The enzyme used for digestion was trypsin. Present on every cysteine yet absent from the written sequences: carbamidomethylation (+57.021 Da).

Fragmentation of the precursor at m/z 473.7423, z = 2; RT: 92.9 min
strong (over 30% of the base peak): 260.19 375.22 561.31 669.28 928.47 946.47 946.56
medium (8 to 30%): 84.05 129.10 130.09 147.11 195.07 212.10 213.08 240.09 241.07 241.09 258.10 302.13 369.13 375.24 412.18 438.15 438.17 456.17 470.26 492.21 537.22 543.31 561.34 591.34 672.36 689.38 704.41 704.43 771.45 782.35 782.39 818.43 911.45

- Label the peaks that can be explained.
  147.11 [y1+ +K], 260.19 [y2+ +I], 375.22 [y3+ +D], 561.31 [y5+ +SV], 258.10 [b2+ +QE], 129.10 [y1-H2O+], 130.09 [y1-NH3+], 240.09 [b2-H2O+], 369.13 [b3-NH3+], 456.17 [b4-NH3+], 782.35 [b7-H2O+], 946.47 [p+], 302.13 [internal SVD]

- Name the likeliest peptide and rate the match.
    QEQSVDIK, 0.99

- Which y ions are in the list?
  y1, y2, y3 and y5.